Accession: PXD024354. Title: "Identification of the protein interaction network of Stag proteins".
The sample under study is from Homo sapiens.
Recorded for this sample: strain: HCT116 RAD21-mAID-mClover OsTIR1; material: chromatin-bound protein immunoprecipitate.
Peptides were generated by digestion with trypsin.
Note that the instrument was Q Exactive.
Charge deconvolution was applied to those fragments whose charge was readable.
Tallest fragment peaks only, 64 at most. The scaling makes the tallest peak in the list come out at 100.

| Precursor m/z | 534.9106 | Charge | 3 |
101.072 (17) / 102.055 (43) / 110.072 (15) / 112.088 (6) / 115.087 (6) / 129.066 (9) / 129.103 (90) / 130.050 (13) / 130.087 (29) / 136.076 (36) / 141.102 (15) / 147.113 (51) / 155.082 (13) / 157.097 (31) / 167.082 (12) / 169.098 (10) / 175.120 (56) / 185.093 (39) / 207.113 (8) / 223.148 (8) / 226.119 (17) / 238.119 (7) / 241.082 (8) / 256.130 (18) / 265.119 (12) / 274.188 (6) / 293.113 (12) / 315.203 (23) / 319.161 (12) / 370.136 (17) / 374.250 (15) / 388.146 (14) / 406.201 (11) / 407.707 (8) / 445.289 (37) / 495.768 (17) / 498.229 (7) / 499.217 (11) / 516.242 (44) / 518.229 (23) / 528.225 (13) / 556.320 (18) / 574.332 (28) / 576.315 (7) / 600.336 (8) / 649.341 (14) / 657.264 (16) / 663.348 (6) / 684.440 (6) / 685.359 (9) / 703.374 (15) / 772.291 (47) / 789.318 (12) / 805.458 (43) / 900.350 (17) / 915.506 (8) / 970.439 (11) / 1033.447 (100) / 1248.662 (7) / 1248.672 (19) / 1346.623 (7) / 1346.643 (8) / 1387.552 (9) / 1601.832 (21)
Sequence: [-17.0265]-QMREEDQEEAAKR (near certain)
Modifications: cyclisation to pyroglutamate on the N-terminus
Calculated mass: 1601.7104 Da
Error: -0.3 ppm
Matched intensity: 28%
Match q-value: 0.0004
Source protein: Ribosome biogenesis regulatory protein homolog (RRS1, Q15050)
Residues: 291-303
Protein's organism: Homo sapiens
Observed mass: 1601.710 Da
Stretches of unproven order: Q1-E4, A11-K12
Fragment assignments:
* 175.12 = y1
* 772.29 = b6
* 102.06 = Imm-E
* 445.29 = y4
* 574.33 = y5
* 556.32 = y5-H2O
* 900.35 = b7
* 101.07 = Imm-Q
* 657.26 = b5
* 374.25 = y3
* 703.37 = y6
* 528.23 = b4
* 685.36 = y6-H2O
* 223.15 = y4^2
* 407.71 = y7-NH3^2
* 112.09 = Imm-R-NH3